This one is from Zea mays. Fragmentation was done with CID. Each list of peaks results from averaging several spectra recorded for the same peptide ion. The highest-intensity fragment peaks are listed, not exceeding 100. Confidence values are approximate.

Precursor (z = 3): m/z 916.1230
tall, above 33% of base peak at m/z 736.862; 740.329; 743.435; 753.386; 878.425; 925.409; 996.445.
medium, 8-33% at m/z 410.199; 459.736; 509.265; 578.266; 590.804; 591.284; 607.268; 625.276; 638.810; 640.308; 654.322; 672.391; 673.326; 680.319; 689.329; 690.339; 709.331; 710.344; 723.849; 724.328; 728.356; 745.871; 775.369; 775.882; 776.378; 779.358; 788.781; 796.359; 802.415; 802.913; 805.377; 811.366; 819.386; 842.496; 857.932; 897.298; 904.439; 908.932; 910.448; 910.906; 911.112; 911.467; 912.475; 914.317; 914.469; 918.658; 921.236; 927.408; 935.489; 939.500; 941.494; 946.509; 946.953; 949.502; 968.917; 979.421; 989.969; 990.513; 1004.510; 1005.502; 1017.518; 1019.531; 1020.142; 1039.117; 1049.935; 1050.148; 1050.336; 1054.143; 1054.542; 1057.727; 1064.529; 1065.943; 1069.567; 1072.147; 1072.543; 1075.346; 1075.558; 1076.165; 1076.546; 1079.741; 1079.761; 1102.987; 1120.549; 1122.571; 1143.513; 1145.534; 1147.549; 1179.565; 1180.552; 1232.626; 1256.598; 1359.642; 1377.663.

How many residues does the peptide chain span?
Peptide length = 25 residues.

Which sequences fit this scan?
WPSSPVVPVDDPTLLFANAGM[+15.9949]NQFK
Confidence in the match: probable, 95%

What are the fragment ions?
b7 753.386 | y8 925.409 | y6 740.329 | y9 996.445 | y10 1143.513 | b11 1179.565 | y7 811.366 | y11 1256.598 | y9-NH3 979.421 | b11 isotope 1180.552 | internal PVDDPT 625.276 | b6 654.322 | b13-H2O 1359.642 | b10 1064.529 | b13 1377.663 | parent-NH3+++ 910.448 | y14-NH3++ 775.882 | b9 949.502

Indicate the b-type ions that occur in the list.
b6, b7, b9, b10, b11 and b13.